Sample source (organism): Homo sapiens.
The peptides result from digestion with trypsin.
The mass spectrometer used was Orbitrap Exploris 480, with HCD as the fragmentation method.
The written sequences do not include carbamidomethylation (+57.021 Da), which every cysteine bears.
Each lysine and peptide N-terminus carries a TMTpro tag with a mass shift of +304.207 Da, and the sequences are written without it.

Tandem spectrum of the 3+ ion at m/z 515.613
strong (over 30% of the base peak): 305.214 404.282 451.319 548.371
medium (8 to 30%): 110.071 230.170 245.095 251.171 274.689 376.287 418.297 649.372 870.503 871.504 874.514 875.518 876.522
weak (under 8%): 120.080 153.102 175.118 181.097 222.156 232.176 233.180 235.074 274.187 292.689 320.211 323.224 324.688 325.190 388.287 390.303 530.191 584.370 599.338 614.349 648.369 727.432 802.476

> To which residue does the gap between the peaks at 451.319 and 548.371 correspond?
The interval measures 97.052 and matches proline (P), residue mass 97.053.

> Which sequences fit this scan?
1. VPM[+15.9949]M[+15.9949]SDPK	0.98

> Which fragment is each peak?
235.07 → internal M[+15.9949]S
245.10 → internal PM[+15.9949]
274.69 → y_2^2+
305.21 → whole tag
376.29 → a_1
404.28 → b_1
451.32 → y_1
548.37 → y_2
584.37 → b_3-CH4SO
648.37 → b_3

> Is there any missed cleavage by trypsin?
No site was missed.

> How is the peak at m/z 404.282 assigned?
The signal at m/z 404.282 is annotated b_1: the first residue (V), charge 1+.

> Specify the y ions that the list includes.
y1 and y2.